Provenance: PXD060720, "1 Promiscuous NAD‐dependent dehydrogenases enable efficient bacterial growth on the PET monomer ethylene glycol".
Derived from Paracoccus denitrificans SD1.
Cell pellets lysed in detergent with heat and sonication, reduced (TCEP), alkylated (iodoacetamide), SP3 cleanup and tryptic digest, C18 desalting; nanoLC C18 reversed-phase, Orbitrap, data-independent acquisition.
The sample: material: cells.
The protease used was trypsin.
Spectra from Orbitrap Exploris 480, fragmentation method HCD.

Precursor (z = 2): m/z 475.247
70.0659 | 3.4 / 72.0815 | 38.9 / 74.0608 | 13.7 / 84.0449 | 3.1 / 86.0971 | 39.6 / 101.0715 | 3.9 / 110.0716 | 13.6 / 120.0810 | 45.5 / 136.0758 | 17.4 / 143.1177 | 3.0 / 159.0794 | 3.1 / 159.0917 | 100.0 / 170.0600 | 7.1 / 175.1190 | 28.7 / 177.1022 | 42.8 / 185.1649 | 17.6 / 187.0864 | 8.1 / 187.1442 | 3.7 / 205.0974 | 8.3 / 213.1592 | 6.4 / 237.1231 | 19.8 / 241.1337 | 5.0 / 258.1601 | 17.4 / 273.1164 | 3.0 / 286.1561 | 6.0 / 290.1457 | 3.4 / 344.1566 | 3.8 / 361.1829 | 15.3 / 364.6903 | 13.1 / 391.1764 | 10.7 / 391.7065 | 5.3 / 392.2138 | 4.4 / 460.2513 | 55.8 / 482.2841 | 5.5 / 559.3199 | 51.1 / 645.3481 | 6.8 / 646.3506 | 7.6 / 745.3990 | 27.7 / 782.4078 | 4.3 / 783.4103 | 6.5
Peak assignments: 72.0815 is imm V | 120.0810 is imm F | 159.0917 is imm W | 175.1190 is y1 | 177.1022 is a2 | 187.0864 is b2-H2O | 205.0974 is b2 | 258.1601 is WV-CO internal | 273.1164 is y2-NH3 | 286.1561 is WV internal | 290.1457 is y2 | 344.1566 is y3-NH3 | 361.1829 is y3 | 364.6903 is y6-NH3^2 | 391.1764 is b3 | 460.2513 is y4 | 559.3199 is y5 | 745.3990 is y6
First choice: GFWVVADR (99%)
PTMs: none
Molecular formula: C45H64N12O11
Share of listed intensity explained: 70%
Backbone bonds with an ion: 6 of 7
Protein: YlxR domain-containing protein (Pden_2593, A1B586)
Residues the ladder does not order: G1-F2